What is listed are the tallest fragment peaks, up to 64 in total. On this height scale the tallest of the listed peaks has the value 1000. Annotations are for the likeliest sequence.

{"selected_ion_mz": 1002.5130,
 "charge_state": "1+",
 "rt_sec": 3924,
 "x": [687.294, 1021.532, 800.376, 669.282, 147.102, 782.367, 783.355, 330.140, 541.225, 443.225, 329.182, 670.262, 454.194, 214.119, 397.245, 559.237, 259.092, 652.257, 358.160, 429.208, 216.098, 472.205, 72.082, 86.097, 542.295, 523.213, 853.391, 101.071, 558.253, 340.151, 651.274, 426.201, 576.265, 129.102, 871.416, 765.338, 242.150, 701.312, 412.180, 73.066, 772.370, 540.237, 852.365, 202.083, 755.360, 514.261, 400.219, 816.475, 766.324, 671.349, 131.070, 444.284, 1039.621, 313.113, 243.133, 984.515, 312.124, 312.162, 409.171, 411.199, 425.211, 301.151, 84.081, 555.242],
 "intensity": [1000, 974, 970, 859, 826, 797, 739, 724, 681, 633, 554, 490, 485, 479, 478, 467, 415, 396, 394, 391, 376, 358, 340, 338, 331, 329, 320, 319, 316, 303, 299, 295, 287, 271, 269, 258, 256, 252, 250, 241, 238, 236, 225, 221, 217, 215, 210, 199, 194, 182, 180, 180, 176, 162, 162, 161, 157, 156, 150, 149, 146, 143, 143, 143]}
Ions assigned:
y(4) 444.28
b(2) 259.09
b(3) 358.16
b(4) 472.21
b(5) 559.24
b(6) 687.29
b(7) 800.38
b(8) 871.42
b(4)-H2O 454.19
b(5)-H2O 541.23
b(6)-H2O 669.28
b(6)-NH3 670.26
b(7)-H2O 782.37
b(7)-NH3 783.36
NS internal 202.08
VN internal 214.12
SQ internal 216.10
QI internal 242.15
VNS internal 301.15
SQI internal 329.18
NSQ internal 330.14
SQIA internal 400.22
VNSQ internal 429.21
NSQI internal 443.23
Imm-V 72.08
Imm-L/I 86.10
Imm-Q 101.07
Peptide matches:
#1 EEVNSQIAL, very high
Mods: none
Molecular formula: C42H71N11O17
Monoisotopic mass: 1001.5029 Da
Precursor mass error: +2.8 ppm
Bonds covered: 7 of 8
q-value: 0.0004
Protein: U11/U12 small nuclear ribonucleoprotein 25 kDa protein (SNRNP25, Q9BV90)
Protein's organism: Homo sapiens
Neutral mass: 1001.506 Da

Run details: The sample is from Homo sapiens. The sample: strain: HMy2.C1R transfected with HLA-B*40:02; material: B lymphoblastoid cells; extract: HLA class I-bound peptides (W6/32 immunoaffinity, acid elution). Sample preparation did not include digestion with a protease. MS2 spectra: HCD, acquired on Q Exactive.